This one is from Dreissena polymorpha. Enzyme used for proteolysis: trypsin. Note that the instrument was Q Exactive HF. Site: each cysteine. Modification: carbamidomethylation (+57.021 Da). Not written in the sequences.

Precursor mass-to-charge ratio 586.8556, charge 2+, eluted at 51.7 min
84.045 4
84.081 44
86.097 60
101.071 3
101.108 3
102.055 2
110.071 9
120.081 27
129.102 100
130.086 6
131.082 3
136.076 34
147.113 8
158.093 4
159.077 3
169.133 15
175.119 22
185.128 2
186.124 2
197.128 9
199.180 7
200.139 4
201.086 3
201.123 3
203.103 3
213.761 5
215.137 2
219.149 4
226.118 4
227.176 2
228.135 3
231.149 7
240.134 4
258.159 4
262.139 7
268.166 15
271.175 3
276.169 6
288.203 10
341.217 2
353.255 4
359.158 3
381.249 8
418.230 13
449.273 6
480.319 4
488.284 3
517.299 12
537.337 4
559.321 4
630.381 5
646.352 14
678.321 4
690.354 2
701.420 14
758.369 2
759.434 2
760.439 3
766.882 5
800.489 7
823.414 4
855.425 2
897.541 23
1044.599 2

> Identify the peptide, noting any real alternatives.
KFPVAIVGVDK
Certainty: secure, 99%
Other contenders: none found

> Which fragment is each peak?
84.081 is immonium K-NH3, 86.097 is immonium L/I, 101.108 is a1+, 120.081 is immonium F, 129.102 is y1-H2O+, 130.086 is y1-NH3+, 147.113 is y1+, 258.159 is b2-H2O+, 262.139 is y2+, 268.166 is internal PVA, 276.169 is b2+, 341.217 is internal AIVG, 381.249 is internal PVAI, 418.230 is y4+, 449.273 is y9++, 480.319 is internal PVAIV, 517.299 is y5+, 537.337 is internal PVAIVG, 630.381 is y6+, 701.420 is y7+, 800.489 is y8+, 897.541 is y9+, 1044.599 is y10+
Probable second peptide in the scan: VFDKDGNGYISAAELR (3+, m/z 585.63): 175.119 is y1+, 288.203 is y2+, 488.284 is y4+, 559.321 is y5+, 646.352 is y6+, 759.434 is y7+